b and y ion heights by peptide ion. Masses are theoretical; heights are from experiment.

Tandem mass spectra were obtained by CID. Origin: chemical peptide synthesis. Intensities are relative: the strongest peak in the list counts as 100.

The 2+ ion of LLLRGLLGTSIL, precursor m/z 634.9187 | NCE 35
227.18 3 b2
245.19 7 y2
332.22 8 y3
390.28 1 b7(2+)
433.27 4 y4
469.31 23 b9(2+)
490.29 23 y5
496.36 14 b4
512.83 38 b10(2+)
521.83 11 y10(2+)
553.38 4 b5
569.37 100 b11(2+)
578.38 9 y11(2+)
603.37 29 y6
666.47 21 b6
773.48 7 y8
779.55 55 b7
836.57 9 b8
929.58 4 y9
937.62 39 b9
1024.65 43 b10
1042.66 9 y10
1137.74 9 b11

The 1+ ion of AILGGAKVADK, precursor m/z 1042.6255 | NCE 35
412.26 2 b5
432.25 2 y4
483.29 11 b6
560.34 8 y5
611.39 13 b7
631.38 3 y6
688.40 3 y7
710.46 54 b8
745.42 12 y8
781.49 24 b9
858.50 15 y9
896.52 100 b10
971.59 1 y10

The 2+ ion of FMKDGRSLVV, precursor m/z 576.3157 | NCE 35
217.15 3 y2
279.12 10 b2
330.24 1 y3
407.21 2 b3
417.27 2 y4
437.26 58 y8(2+)
468.24 13 b8(2+)
502.78 16 y9(2+)
517.78 100 b9(2+)
522.24 12 b4
630.39 19 y6
735.36 3 b6
745.42 41 y7
873.52 24 y8
935.48 8 b8
1034.55 4 b9

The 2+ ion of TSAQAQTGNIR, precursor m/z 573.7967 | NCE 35
175.12 6 y1
189.09 6 b2
260.12 4 b3
288.20 13 y2
380.21 1 y7(2+)
388.18 20 b4
402.25 12 y3
444.24 13 y8(2+)
459.22 72 b5
479.76 71 y9(2+)
523.27 6 y10(2+)
560.32 73 y5
587.28 13 b6
688.37 100 y6
745.35 4 b8
759.41 100 y7
859.39 6 b9
887.47 28 y8
958.51 15 y9
972.47 12 b10

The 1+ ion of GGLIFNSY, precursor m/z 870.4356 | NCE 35
269.11 4 y2
341.22 13 b4
383.16 6 y3
488.29 46 b5
530.22 50 y4
602.33 31 b6
643.31 19 y5
689.36 100 b7
756.39 9 y6